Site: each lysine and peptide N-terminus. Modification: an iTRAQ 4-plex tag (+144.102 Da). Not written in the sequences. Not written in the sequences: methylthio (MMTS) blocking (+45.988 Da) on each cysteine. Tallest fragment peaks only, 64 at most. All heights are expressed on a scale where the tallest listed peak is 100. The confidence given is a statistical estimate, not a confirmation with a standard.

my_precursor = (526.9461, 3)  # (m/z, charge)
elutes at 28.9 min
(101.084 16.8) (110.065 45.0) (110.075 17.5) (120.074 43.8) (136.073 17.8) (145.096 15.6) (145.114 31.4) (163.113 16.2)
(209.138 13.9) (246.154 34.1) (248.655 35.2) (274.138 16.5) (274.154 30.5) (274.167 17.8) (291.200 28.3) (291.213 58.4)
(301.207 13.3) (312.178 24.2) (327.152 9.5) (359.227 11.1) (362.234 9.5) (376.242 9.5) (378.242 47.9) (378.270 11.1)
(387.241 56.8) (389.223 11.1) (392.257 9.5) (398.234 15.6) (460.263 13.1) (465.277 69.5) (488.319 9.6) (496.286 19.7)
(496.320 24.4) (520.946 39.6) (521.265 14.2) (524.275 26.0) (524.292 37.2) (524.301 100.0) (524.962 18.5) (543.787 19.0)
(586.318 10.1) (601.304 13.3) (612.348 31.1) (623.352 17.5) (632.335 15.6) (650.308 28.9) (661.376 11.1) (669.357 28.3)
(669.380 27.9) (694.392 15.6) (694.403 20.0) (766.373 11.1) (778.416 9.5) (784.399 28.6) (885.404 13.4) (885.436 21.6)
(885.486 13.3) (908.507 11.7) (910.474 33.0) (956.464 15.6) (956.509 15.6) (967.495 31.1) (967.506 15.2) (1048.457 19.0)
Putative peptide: ELHVATDGFSSK
Est. probability: 0.99
Calculated mass: 1577.8293 Da
Precursor mass error: -8.1 ppm
Matched intensity: 44%
Backbone bonds with an ion: 11 of 11
Identified fragments: a1 246.154 | b1 274.154 | y1 291.213 | y2 378.242 | b2 387.241 | b6-H2O++ 389.223 | b6++ 398.234 | y3 465.277 | parent-H2O+++ 520.946 | parent-NH3+++ 521.265 | b3 524.292 | b10++ 601.304 | y4 612.348 | b4 623.352 | y5 669.380 | b5 694.403 | y6-H2O 766.373 | y6 784.399 | y7 885.436 | b7 910.474 | y8 956.464 | b8 967.495

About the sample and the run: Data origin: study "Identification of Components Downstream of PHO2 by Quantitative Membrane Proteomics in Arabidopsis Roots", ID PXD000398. The sample comes from Arabidopsis thaliana. Conditions of this sample: material: root; fraction: SCX fraction 48. Digestion enzyme: trypsin. The data come from TripleTOF 5600.